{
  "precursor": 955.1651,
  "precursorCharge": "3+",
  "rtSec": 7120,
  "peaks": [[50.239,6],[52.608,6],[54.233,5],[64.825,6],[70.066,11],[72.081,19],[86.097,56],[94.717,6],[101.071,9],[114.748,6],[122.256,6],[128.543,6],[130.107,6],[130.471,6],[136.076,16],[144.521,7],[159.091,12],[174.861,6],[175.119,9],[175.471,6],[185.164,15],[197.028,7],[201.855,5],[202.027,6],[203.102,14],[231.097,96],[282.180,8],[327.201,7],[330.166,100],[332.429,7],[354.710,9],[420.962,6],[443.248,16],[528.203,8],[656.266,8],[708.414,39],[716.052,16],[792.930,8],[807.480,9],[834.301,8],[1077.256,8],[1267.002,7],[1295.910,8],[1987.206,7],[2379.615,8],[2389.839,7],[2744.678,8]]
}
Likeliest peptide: TEVINNNLNPEWDQIIYVPVHSIR 0.90
Modifications: none
Mass error: +2.5 ppm
Bonds covered: 6 of 23
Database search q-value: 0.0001
Protein's organism: Cryptococcus neoformans
Observed mass: 2862.473 Da
Annotated peaks: y1 = 175.119, y6 = 708.414, y6++ = 354.710, y7 = 807.480, b2 = 231.097, b3 = 330.166, b4 = 443.248, a2 = 203.102, int. VIN = 327.201, int. PEWDQ = 656.266, P immonium = 70.066, V immonium = 72.081, L/I immonium = 86.097, Q immonium = 101.071, Y immonium = 136.076, W immonium = 159.091

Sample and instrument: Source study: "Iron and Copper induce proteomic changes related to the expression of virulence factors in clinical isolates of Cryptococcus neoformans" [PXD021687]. Material from Cryptococcus neoformans VNI was analysed. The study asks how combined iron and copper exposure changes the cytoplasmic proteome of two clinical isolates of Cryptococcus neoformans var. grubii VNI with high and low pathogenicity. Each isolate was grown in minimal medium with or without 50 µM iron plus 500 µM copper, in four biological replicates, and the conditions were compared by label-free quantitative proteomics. Sample details: strain: clinical isolate 2807 (VNI); material: cytoplasmic protein extract of yeast cells; medium: minimal medium. Digestion of the proteins employed trypsin. Mass spectrometer: Q Exactive HF.